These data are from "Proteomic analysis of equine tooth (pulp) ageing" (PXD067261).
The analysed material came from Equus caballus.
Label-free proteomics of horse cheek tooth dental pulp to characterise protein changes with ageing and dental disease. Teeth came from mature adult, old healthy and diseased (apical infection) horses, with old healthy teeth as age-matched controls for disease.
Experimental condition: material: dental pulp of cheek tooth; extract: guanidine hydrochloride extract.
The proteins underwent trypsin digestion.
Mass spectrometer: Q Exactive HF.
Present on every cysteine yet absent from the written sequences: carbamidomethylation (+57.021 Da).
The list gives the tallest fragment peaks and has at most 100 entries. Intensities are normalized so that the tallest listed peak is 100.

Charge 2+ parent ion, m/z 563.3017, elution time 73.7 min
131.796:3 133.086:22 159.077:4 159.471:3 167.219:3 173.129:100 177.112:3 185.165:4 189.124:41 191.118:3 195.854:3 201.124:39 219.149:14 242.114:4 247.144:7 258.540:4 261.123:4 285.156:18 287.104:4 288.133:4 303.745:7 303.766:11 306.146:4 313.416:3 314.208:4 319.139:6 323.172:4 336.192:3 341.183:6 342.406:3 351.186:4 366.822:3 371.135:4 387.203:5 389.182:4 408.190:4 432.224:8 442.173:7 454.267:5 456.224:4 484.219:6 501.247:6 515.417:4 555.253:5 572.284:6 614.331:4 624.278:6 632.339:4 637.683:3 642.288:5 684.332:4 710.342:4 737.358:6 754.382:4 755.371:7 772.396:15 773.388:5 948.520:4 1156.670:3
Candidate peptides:
#1 TVLGNFSAFVA | near certain
PTMs: none | Calculated mass: 1124.5866 Da | Precursor error: +2.0 ppm | Share of listed intensity explained: 60% | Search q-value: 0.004 | From protein: Albumin (ALB, P35747) | Taxon: Equus caballus | Measured neutral mass: 1124.589 Da | Order not fixed by the main ion series: T1-V2, N5-F6, S7-A8, V10-A11
Fragment matches: 159.077 [internal SA], 173.129 [a2+], 189.124 [y2+], 201.124 [b2+], 219.149 [internal FV-CO], 247.144 [internal FV], 285.156 [internal LGN], 288.133 [internal FSA-H2O], 306.146 [internal FSA], 314.208 [b3+], 319.139 [internal GNF], 336.192 [y3+], 432.224 [internal LGNF], 614.331 [b6-H2O+], 632.339 [b6+], 737.358 [y7-H2O+], 755.371 [y7+], 772.396 [b8-H2O+], 773.388 [b8-NH3+]